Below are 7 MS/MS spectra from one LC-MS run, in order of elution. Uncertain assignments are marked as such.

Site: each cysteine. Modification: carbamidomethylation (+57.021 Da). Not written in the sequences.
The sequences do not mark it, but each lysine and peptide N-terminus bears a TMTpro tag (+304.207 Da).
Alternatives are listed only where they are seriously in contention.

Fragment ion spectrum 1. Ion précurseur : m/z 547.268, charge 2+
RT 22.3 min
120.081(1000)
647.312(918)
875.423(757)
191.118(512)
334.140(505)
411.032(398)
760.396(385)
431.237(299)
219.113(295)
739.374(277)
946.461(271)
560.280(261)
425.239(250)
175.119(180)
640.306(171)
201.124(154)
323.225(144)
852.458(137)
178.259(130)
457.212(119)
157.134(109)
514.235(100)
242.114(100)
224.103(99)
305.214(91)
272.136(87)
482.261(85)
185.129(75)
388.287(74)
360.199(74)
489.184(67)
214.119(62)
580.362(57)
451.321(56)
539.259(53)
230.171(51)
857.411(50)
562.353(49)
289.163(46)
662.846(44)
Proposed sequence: no peptide assigned

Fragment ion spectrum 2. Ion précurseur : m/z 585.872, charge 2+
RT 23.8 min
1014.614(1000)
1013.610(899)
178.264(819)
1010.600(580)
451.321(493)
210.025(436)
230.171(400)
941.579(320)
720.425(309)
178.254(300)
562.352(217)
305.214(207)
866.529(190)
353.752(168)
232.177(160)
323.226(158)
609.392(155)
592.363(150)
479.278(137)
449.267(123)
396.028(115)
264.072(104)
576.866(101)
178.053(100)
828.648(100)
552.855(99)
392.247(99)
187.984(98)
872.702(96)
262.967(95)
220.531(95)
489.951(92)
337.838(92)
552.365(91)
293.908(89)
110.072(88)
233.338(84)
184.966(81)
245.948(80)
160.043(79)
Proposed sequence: unidentified

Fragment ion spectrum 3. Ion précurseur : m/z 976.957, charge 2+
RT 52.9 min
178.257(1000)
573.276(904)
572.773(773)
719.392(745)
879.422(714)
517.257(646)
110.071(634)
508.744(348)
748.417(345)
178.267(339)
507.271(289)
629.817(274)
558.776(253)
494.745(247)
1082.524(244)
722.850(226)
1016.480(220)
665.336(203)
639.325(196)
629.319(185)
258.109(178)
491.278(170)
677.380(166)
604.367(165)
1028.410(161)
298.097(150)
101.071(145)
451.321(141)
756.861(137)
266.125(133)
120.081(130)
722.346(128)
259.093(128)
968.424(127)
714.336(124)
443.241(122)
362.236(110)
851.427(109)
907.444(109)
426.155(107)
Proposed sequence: GELDCHQLADSFQE
Certainty: very likely, 95%
Formula: C76[13C]7H126N20[15N]2O30S | Explained intensity: 52% | Protein's organism: Mus musculus | Order not fixed by the main ion series: A9-D10, S11-E14
Annotation:
- 362.236: b1 +G
- 491.278: b2 +E
- 604.367: b3 +L
- 719.392: b4 +D
- 879.422: b5 +C
- 1016.480: b6 +H
- 572.773: b7²⁺ +Q
- 629.319: b8²⁺ +L
- 722.346: b10²⁺ +AD
- 258.109: y2-H2O
- 259.093: y2-NH3
- 756.861: b11-H2O²⁺
- 851.427: a5
- 426.155: int. CHQ
- 101.071: imm Q
- 110.071: imm H
- 120.081: imm F
- 573.276: b7²⁺ 13C
- 629.817: b8²⁺ 13C

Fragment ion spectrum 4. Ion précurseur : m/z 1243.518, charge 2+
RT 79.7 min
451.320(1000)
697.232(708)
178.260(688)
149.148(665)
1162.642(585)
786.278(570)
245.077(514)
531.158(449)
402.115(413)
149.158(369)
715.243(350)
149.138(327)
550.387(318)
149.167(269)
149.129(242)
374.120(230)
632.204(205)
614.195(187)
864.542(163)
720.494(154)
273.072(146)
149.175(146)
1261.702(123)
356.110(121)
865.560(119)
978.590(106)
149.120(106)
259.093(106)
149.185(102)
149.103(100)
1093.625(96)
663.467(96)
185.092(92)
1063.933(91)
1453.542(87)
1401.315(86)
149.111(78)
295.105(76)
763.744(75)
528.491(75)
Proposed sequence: unassigned

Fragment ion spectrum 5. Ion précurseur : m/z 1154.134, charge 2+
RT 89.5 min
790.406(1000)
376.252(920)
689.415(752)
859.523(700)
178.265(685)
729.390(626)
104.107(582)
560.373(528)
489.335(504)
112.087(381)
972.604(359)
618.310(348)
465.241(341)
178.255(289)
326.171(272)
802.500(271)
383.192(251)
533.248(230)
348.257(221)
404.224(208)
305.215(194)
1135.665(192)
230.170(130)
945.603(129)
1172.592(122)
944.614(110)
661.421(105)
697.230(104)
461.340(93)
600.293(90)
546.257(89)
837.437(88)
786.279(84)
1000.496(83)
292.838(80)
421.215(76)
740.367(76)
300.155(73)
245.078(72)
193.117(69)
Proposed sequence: LAAEGIYINMNAYQK
Certainty: toss-up, 45%
Annotation:
- 1172.592: y7
- 489.335: b2 +LA
- 560.373: b3 +A
- 689.415: b4 +E
- 859.523: b6 +GI
- 1135.665: b8 +YI
- 461.340: a2
- 661.421: a4
- 300.155: int. EGI
- 305.215: cleaved tag

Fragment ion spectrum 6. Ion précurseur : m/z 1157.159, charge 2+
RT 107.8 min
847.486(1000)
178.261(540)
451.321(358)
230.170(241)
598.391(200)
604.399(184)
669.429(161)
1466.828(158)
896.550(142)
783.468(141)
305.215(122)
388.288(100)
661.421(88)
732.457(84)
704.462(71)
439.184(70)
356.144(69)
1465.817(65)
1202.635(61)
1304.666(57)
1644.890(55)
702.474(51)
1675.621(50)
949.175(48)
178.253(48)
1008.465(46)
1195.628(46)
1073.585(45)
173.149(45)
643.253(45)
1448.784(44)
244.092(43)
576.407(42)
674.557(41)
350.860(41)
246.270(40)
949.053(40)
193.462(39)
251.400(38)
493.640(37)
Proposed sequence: no reliable match

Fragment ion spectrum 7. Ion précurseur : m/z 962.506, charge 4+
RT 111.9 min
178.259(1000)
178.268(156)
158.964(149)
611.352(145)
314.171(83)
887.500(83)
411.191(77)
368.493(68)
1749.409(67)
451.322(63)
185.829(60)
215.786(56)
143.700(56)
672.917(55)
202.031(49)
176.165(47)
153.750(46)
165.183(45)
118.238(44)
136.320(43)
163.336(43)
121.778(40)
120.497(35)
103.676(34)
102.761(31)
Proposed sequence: none found

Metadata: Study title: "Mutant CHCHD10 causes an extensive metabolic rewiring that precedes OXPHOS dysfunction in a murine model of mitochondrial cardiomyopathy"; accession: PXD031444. The material is from Mus musculus. Digestion was done with trypsin. The instrument in this experiment was Orbitrap Fusion Lumos; ions were fragmented by HCD.